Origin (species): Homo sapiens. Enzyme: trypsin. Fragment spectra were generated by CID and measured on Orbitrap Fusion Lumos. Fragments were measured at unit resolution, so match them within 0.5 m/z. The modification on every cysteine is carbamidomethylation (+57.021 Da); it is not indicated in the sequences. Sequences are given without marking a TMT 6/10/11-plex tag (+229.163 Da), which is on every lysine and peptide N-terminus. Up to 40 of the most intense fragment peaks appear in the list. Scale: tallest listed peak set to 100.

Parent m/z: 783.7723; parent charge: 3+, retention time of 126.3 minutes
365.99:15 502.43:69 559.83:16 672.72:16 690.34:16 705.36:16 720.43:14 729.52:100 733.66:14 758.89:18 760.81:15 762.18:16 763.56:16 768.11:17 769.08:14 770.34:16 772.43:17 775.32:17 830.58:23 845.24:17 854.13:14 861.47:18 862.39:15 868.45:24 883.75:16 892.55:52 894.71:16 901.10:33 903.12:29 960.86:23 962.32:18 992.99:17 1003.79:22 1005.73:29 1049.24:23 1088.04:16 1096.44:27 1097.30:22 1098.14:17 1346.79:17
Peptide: LSLFSDLPEDTELQRK (prob. 90%)
Mods: only the fixed ones | Elemental formula: C99[13C]8H175N23[15N]2O33 | Calculated mass: 2348.2993 Da | Precursor error: -1.8 ppm | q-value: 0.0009 | Taxon: Homo sapiens | Neutral mass: 2348.295 Da
Peak annotations: 502.43 is y_6++; 559.83 is y_7++; 690.34 is b_4; 729.52 is y_10++; 830.58 is y_12++; 892.55 is b_6; 960.86 is y_14++; 1003.79 is y_6; 1005.73 is b_7; 1346.79 is b_10